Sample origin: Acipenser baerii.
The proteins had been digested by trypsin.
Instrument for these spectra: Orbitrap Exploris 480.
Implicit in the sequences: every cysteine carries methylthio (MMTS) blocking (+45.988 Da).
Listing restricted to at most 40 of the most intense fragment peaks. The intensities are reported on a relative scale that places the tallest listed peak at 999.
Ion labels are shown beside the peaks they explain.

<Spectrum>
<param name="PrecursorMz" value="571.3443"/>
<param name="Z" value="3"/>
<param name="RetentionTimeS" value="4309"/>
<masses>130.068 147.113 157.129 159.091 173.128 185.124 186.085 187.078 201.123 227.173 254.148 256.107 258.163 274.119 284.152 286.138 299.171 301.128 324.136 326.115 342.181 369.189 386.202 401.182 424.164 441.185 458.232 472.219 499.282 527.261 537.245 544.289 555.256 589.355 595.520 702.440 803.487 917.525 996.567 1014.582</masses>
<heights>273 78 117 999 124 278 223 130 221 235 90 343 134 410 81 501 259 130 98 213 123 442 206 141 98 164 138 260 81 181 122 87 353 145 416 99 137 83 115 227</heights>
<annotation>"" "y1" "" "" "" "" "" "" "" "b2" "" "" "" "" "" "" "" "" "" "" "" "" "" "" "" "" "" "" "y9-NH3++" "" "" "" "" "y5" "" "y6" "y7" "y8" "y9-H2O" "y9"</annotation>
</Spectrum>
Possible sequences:
* IILAVTSPNTIDTLIK [strong]
Calculated mass: 1711.0131 Da
Intensity explained: 14%
Protein: Vitellogenin (E1AW13)
Position in protein: 1419-1434
Observed mass: 1711.011 Da
Order not shown by the fragments: L3-S7, D12-I15